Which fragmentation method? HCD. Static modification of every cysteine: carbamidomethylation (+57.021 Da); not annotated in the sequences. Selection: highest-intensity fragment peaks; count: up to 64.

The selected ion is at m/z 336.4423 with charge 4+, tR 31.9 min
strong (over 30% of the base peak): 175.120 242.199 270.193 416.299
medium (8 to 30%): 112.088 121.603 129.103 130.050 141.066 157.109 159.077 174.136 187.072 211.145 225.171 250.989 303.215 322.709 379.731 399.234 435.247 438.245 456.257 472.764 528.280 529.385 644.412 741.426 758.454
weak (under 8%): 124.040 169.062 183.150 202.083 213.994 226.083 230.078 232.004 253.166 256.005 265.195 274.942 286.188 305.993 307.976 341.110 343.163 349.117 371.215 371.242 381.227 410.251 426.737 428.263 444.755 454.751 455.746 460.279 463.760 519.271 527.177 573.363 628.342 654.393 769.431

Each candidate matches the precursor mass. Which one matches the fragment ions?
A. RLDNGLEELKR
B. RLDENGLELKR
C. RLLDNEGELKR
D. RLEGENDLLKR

D
Per candidate, the matched b and y ions number 4 for A, 5 for B, 4 for C and 13 for D.

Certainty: 0.99
Matched peaks: imm. R-NH3 112.09, y1-H2O 157.11, EG-CO internal 159.08, EG-H2O internal 169.06, y1 175.12, EG internal 187.07, ND-CO internal 202.08, ND internal 230.08, a2 242.20, b2-NH3 253.17, y4(2+) 265.20, b2 270.19, y2-NH3 286.19, y2 303.22, y5(2+) 322.71, NDL internal 343.16, y6-NH3(2+) 371.22, a3 371.24, y6(2+) 379.73, b3-H2O 381.23, b3 399.23, y3 416.30, a4 428.26, y7-H2O(2+) 435.25, b4-H2O 438.25, b4 456.26, y8-H2O(2+) 463.76, y8(2+) 472.76, y9-H2O(2+) 528.28, y4 529.39, y5 644.41, y6-NH3 741.43, y6 758.45